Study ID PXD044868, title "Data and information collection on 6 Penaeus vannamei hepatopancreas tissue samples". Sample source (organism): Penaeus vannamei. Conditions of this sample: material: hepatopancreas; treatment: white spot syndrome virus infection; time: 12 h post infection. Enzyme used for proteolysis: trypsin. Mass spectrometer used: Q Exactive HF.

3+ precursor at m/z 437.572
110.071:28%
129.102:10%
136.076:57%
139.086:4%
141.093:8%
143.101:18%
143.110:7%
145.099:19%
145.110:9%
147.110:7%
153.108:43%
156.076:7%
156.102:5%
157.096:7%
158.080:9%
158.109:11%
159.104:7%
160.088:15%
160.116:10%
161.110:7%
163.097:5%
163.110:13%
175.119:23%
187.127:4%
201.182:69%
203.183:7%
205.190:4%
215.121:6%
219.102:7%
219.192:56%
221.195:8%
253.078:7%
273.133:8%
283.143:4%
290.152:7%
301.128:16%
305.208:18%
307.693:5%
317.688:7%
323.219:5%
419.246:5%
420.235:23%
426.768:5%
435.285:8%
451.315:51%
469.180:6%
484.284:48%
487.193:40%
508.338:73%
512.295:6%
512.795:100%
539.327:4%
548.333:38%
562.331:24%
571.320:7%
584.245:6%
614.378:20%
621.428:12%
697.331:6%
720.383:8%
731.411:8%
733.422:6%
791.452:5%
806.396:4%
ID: HYGEPIYK[iTRAQ8plex]
ID confidence: 0.98
Modified residues: an iTRAQ 8-plex tag on K8
Formula: C55[13C]7H91N14[15N]O16
Backbone bonds with an ion: 5 of 7
Observed mass: 1309.694 Da
Residues whose order the peaks leave open: H1-Y2, G3-E4
Peak assignments: [(136.076, "Imm-Y"), (451.315, "y1"), (487.193, "b4"), (110.071, "Imm-H"), (614.378, "y2"), (301.128, "b2"), (273.133, "a2"), (469.180, "b4-H2O"), (584.245, "b5"), (697.331, "b6"), (307.693, "y2^2+")]